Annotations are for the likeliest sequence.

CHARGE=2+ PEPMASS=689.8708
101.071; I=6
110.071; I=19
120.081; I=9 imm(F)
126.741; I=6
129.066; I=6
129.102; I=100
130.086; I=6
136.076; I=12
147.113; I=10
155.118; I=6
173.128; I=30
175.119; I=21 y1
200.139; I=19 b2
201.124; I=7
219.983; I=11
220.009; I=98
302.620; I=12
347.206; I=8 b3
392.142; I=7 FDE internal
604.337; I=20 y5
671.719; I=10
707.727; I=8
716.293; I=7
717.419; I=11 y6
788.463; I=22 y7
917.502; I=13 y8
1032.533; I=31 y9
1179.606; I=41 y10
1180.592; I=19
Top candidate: AKFDEAIAETKR
Confidence in the match: very strong, 99%
Could also be: none
Molecular formula: C60H99N17O20
Precursor mass error: +1.3 ppm
Intensity explained: 35%
Source protein: L-lactate dehydrogenase (PF3D7_1324900, Q76NM3)
Protein positions: 300-311
Taxon: Plasmodium falciparum

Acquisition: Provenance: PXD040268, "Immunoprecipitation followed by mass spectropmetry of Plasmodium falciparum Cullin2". The analysed material came from Plasmodium falciparum 3D7. The study identifies interaction partners of Plasmodium falciparum Cullin-2 by anti-HA immunoprecipitation and mass spectrometry. Parasites expressing HA-tagged Cullin-2 (cDDHA knock-in, kept on trimethoprim) were compared with wild-type parasite control immunoprecipitates in three experiments. Sample conditions: material: asexual blood-stage parasites (saponin-isolated); genotype: PfCullin-2-cDDHA knock-in (HA-tagged); treatment: bait PfCullin-2-HA; extract: anti-HA immunoprecipitate. The protease used was trypsin. Mass spectrometer: Q Exactive HF. Fragmentation method: HCD.